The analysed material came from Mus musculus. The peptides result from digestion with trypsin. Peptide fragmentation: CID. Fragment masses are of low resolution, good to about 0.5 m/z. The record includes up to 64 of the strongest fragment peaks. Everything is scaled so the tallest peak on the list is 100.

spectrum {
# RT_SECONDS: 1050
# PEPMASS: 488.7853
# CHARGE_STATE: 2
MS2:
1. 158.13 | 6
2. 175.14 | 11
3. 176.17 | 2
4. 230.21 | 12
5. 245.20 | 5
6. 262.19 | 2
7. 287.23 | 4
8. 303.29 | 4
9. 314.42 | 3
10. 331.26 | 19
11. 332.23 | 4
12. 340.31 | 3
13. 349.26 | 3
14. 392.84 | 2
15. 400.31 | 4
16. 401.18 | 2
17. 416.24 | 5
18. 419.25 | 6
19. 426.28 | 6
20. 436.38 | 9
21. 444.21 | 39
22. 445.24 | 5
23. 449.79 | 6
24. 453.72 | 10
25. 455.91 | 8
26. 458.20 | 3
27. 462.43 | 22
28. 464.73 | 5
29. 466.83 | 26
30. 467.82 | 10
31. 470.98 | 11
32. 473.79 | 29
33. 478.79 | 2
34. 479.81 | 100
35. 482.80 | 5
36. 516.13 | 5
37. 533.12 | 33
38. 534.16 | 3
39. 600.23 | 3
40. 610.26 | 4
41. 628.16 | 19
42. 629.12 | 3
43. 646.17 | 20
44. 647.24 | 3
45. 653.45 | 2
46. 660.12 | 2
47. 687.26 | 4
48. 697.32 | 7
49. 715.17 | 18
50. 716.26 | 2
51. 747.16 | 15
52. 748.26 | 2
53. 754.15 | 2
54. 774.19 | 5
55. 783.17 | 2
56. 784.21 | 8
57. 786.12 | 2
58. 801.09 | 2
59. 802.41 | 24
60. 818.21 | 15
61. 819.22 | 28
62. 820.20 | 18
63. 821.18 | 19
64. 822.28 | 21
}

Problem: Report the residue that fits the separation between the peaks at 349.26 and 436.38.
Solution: The residue mass of serine (S) is 87.03, which matches the gap of 87.12.

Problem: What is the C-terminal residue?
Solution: It is arginine (R).

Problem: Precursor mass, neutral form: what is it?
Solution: Neutral mass: 975.556 Da; formula: (m/z − 1.00728) × 2.

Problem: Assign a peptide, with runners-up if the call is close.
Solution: (+229.16)-TLPSSSR
Reliability: 99%

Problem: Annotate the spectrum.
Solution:
- y1+, 175.14
- y2+, 262.19
- b1+, 331.26
- y3+, 349.26
- a2+, 416.24
- b2-H2O+, 426.28
- y4+, 436.38
- b2+, 444.21
- b2+ M+1, 445.24
- precursor-H2O++, 479.81
- y5-NH3+, 516.13
- y5+, 533.12
- y5+ M+1, 534.16
- b4-H2O+, 610.26
- b4+, 628.16
- b4+ M+1, 629.12
- y6+, 646.17
- y6+ M+1, 647.24
- b5-H2O+, 697.32
- b5+, 715.17
- b5+ M+1, 716.26
- b6-H2O+, 784.21
- b6+, 802.41

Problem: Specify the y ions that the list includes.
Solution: y1, y2, y3, y4, y5 and y6.